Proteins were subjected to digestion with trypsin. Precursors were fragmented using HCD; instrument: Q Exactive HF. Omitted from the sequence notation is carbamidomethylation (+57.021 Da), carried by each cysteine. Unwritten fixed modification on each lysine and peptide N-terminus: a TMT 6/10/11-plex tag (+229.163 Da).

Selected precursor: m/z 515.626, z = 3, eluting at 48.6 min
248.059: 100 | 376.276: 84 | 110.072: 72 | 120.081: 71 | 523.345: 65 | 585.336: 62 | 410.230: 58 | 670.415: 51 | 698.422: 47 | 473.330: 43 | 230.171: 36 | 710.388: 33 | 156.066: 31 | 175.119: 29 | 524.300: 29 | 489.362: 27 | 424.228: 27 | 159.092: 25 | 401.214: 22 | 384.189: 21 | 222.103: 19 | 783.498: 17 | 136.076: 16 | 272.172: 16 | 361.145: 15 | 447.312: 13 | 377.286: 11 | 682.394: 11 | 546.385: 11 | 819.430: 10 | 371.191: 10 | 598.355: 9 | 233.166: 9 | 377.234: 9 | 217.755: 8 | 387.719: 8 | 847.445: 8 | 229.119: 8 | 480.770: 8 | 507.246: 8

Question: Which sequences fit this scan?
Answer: FFWHLALPER [99%]

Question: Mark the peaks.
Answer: imm. H = 110.07; imm. F = 120.08; y5+ = 585.34; y6+ = 698.42; intact tag = 230.17; b3+ = 710.39; y1+ = 175.12; b4++ = 424.23; imm. W = 159.09; y3+ = 401.21; y3-NH3+ = 384.19; a3+ = 682.39; b4+ = 847.45; b5++ = 480.77

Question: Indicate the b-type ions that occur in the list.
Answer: b3, b4 and b5.